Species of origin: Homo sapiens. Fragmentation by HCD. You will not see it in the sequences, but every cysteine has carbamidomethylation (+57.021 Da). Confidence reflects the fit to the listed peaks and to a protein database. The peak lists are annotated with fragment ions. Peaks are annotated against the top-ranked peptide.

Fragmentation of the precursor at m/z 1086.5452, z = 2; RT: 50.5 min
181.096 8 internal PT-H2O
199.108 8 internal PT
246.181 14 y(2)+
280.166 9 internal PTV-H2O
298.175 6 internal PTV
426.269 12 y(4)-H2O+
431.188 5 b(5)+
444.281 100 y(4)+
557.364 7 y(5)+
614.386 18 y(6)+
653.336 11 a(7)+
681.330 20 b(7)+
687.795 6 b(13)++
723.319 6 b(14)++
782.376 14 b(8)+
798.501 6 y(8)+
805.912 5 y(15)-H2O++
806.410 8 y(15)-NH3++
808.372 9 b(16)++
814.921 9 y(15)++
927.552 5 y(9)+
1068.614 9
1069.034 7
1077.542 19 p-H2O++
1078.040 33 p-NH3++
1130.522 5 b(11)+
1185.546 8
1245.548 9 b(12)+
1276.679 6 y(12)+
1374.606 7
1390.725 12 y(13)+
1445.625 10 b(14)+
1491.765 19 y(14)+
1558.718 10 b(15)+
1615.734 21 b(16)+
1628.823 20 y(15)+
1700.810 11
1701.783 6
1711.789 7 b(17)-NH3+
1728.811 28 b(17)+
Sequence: GGTQSLHTNSFDEALGLPTVK (very high)
Intensity explained: 91%
Bond coverage: 13 of 20
Neutral mass: 2171.076 Da